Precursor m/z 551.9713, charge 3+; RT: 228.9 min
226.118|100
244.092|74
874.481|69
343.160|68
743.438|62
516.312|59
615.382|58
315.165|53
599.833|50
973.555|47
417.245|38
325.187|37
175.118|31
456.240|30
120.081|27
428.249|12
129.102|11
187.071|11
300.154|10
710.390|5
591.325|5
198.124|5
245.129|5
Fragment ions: y1 (175.118) | y3 (417.245) | y4 (516.312) | y5 (615.382) | y6 (743.438) | y7 (874.481) | y8 (973.555) | y10++ (599.833) | b3 (244.092) | b4 (343.160) | b5 (456.240) | y10-NH3++ (591.325) | a4 (315.165) | a5 (428.249) | int(PQ-CO) (198.124) | int(PQ) (226.118) | int(PQV) (325.187)
What it could be: {"AGDVIPQVMQVVLER": "50%", "AGDVIPQVMQVVIER": "50%"}
Mass alone cannot separate the I and L versions.
Observed mass: 1652.892 Da

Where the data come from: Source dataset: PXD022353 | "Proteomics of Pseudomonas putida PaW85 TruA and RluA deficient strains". The sample was sourced from Pseudomonas putida KT2440. Experimental condition: strain: PaW85 (KT2440 isogenic); material: whole cells; genotype: rluA deletion; medium: M9 glucose + casamino acids; time: mid-log phase. Enzyme used for proteolysis: trypsin. Spectrometer: LTQ Orbitrap XL.